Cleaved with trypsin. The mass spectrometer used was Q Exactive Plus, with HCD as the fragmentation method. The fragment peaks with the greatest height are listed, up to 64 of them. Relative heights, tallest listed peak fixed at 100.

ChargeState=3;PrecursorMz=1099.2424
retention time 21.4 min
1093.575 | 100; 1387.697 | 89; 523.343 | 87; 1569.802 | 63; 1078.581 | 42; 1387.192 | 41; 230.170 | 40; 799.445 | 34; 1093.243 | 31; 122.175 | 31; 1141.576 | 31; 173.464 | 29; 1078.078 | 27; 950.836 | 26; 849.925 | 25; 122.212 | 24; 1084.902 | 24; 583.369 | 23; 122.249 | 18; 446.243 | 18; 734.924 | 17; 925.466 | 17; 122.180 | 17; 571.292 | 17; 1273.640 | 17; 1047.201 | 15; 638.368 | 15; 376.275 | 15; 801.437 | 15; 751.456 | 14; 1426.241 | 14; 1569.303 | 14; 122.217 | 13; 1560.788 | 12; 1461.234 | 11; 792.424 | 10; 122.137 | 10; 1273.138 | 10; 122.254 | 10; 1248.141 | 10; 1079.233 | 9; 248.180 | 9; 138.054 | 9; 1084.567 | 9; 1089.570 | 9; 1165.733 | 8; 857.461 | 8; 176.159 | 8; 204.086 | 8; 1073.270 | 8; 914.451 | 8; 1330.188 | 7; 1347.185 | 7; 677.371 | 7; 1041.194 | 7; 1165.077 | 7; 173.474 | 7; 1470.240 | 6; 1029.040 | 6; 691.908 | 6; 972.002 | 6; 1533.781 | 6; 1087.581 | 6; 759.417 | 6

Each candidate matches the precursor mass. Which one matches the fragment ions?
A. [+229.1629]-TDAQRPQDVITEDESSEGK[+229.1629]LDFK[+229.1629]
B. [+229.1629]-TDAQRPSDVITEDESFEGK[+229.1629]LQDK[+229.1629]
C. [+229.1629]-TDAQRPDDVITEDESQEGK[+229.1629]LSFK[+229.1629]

[+229.1629]-TDAQRPQDVITEDESSEGK[+229.1629]LDFK[+229.1629], labeled A.

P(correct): 0.99
Peaks accounted for: 230.17: cleaved tag, 376.28: y1, 446.24: b2, 523.34: y2, 571.29: b8²⁺, 583.37: y6²⁺, 638.37: y3, 677.37: b10²⁺, 734.92: y9²⁺, 751.46: y4, 799.45: y10²⁺, 801.44: b5, 849.93: b13²⁺, 914.45: b14²⁺, 950.84: y21³⁺, 972.00: y13²⁺, 1078.08: y15²⁺, 1078.58: y15²⁺ isotope, 1093.24: precursor-H2O³⁺, 1093.58: precursor-NH3³⁺, 1141.58: b8, 1165.73: y6, 1248.14: y18²⁺, 1273.14: b19²⁺, 1273.64: b19²⁺ isotope, 1387.19: b21²⁺, 1387.70: b21²⁺ isotope